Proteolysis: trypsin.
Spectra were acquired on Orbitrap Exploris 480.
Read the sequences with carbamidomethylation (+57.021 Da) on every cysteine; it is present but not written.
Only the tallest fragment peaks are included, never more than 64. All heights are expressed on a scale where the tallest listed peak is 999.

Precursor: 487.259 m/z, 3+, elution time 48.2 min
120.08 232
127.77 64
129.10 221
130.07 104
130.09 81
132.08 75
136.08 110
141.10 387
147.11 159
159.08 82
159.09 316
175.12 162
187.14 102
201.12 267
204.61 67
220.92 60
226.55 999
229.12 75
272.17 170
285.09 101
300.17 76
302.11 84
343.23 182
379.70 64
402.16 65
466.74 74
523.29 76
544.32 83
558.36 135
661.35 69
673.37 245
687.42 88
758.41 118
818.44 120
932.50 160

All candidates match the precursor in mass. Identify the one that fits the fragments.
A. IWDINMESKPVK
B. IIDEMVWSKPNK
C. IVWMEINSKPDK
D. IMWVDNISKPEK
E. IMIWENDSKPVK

The answer is A. b and y ions matched: 9 for A, 1 for B, 1 for C, 1 for D and 3 for E.

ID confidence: 99%
Ion assignments:
  147.11 y1
  343.23 y3
  558.36 y5
  687.42 y6
  818.44 y7
  932.50 y8
  466.74 y8(2+)
  523.29 y9(2+)
  300.17 b2
  129.10 y1-H2O
  130.09 y1-NH3
  272.17 a2
  159.09 imm W